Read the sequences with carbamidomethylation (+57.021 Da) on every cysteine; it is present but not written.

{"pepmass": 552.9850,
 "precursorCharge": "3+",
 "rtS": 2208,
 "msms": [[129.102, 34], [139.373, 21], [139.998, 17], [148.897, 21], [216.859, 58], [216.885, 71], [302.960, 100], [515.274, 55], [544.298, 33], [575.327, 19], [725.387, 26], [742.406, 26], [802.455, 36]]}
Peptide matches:
1. KKEEQVIQVWNKK - probable
Modifications: none; Elemental formula: C75H125N21O21; Intensity explained: 38%; Bond coverage: 5 of 12; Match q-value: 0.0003; Protein match: Protein PRRC2C (PRRC2C, Q9Y520); Protein positions: 1700-1712; Organism: Homo sapiens
Ions assigned:
mz,ion
129.10,b2++
515.27,b4
575.33,y4
725.39,b6-NH3
742.41,b6
802.46,y6

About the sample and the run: This sample is of Homo sapiens origin. The sample: strain: HEK293; material: cells; extract: FLAG immunoprecipitation. Proteolysis was carried out with trypsin. The instrument in this experiment was Q Exactive HF; ions were fragmented by HCD.